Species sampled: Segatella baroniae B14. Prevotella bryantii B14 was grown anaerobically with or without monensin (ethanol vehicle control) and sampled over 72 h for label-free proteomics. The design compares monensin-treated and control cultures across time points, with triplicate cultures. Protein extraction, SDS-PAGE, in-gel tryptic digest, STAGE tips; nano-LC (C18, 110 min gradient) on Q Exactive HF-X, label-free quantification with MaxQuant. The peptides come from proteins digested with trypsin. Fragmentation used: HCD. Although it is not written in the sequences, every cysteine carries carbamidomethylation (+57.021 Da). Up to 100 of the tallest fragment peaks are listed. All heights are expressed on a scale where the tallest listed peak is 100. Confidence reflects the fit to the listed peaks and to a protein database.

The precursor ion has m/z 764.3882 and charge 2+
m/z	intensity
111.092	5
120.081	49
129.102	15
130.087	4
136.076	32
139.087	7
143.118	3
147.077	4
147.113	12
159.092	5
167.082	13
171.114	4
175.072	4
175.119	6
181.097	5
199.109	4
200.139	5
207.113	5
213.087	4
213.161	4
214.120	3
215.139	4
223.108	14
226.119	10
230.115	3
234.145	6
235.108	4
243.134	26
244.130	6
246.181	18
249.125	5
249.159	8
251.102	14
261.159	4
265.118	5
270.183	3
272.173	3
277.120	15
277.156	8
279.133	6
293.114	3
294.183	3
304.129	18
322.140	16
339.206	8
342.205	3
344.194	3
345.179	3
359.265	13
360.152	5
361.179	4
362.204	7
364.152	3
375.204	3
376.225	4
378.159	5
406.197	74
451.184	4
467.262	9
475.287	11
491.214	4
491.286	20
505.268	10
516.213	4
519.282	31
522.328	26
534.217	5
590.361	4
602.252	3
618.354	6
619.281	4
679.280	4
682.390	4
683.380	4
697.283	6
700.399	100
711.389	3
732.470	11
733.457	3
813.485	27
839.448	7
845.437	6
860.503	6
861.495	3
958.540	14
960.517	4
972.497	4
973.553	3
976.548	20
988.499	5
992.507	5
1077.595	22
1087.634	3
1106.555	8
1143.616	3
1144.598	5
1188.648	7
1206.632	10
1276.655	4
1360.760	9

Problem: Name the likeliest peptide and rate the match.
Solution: SSFETYLPQLQSK
Match probability: 99%
Other candidates: none

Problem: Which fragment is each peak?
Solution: 120.081 is immonium F, 129.102 is y1-H2O+, 130.087 is y1-NH3+, 136.076 is immonium Y, 147.077 is a2+, 147.113 is y1+, 175.072 is b2+, 234.145 is y2+, 304.129 is b3-H2O+, 322.140 is b3+, 339.206 is LPQ internal, 344.194 is y3-H2O+, 345.179 is y3-NH3+, 362.204 is y3+, 364.152 is SFE internal, 451.184 is b4+, 467.262 is PQLQ internal, 475.287 is y4+, 534.217 is b5-H2O+, 682.390 is y6-H2O+, 683.380 is y6-NH3+, 697.283 is b6-H2O+, 700.399 is y6+, 813.485 is y7+, 958.540 is y8-H2O+, 976.548 is y8+, 1077.595 is y9+, 1206.632 is y10+

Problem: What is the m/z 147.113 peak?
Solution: m/z 147.113 = y1+; the last residue (K), charge 1+.

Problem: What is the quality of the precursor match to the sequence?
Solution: Compared with the calculated m/z (764.3881), the error amounts to +0.1 ppm.

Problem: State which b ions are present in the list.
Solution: b2, b3 and b4.